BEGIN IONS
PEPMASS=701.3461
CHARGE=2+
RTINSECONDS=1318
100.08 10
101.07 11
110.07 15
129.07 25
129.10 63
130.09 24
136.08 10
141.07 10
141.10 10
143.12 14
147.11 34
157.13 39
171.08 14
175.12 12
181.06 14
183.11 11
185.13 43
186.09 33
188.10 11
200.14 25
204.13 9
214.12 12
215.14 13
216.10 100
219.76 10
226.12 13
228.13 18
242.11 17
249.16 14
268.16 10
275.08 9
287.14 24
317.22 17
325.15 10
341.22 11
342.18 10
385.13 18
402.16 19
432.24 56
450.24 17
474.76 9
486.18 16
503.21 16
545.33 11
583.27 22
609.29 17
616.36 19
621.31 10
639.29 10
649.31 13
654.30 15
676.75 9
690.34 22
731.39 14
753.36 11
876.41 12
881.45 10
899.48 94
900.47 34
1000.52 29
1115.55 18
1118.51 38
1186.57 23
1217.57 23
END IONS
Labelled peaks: 147.11 is y1+; 317.22 is y3+; 432.24 is y4+; 545.33 is y5+; 616.36 is y6+; 731.39 is y7+; 899.48 is y9+; 450.24 is y9++; 1000.52 is y10+; 1115.55 is y11+; 1186.57 is y12+; 216.10 is b2+; 287.14 is b3+; 402.16 is b4+; 503.21 is b5+; 129.10 is y1-H2O+; 130.09 is y1-NH3+; 385.13 is b4-NH3+; 486.18 is b5-NH3+; 188.10 is a2+; 157.13 is internal-AL-CO; 185.13 is internal-AL; 186.09 is internal-NA; 583.27 is internal-PADALN(+0.98)
Match: TNADTPADALN(+0.98)AVK
Est. probability: 98%
Modified residues: deamidation on N11 | Molecular formula: C58H96N16O24 | Precursor mass error: -0.5 ppm | Bond coverage: 10 of 13 | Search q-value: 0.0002 | Measured neutral mass: 1400.678 Da

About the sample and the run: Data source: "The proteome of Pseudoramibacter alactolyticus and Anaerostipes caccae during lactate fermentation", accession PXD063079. Species in the dataset: Anaerostipes caccae and Pseudoramibacter alactolyticus. Experimental condition: material: cells; time: mid-exponential phase. The digesting enzyme was trypsin. Instrument: Q Exactive (fragmentation by HCD).